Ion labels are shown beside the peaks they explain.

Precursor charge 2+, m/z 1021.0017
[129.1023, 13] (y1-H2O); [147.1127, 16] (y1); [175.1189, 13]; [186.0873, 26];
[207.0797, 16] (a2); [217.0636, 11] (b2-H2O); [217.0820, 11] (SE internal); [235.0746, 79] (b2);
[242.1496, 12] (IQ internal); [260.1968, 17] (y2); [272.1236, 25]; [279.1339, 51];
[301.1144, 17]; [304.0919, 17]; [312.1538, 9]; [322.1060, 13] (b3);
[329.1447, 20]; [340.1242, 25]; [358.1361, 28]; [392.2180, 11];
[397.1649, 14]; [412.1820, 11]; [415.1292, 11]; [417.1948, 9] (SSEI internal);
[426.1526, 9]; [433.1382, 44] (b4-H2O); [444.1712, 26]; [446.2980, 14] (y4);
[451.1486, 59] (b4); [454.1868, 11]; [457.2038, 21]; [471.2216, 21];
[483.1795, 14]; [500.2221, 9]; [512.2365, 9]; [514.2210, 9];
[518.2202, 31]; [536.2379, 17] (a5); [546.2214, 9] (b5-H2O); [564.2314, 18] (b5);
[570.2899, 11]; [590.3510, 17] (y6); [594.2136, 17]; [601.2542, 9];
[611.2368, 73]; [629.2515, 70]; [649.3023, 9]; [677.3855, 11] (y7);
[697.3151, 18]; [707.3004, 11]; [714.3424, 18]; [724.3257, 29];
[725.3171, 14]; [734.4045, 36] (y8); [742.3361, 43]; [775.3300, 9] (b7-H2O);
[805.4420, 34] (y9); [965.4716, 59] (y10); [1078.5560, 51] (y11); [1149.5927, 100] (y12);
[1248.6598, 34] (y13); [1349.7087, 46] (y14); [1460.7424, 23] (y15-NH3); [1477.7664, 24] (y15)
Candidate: M[+15.9949]SSEIQTVALC[+57.0215]AGSGSSVLK
Confidence in the match: 0.99
Competing matches: none
Monoisotopic mass: 2039.9867 Da
Precursor error: +1.0 ppm
Intensity explained: 51%
Source protein: NIF3-like protein 1 (LOC118266746, A0A9R0E5K9)
Taxon: Spodoptera frugiperda
Precursor neutral mass: 2039.989 Da
Residues whose order the peaks leave open: M1-S2, G15-S16, S17-V18

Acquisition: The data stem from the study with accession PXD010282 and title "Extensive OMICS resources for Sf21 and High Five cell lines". The study covers Spodoptera frugiperda and Trichoplusia ni. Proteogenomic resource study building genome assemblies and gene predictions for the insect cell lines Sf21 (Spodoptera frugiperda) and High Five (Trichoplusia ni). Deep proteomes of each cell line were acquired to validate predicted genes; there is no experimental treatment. Experimental condition: strain: Sf21; material: cells; extract: tryptic peptides, high pH reversed-phase prefractionated; method: MaxQuant Andromeda peak list, HCD FTMS. Digestion: trypsin. Where isotope peaks gave a fragment's charge, it was converted to its singly charged m/z.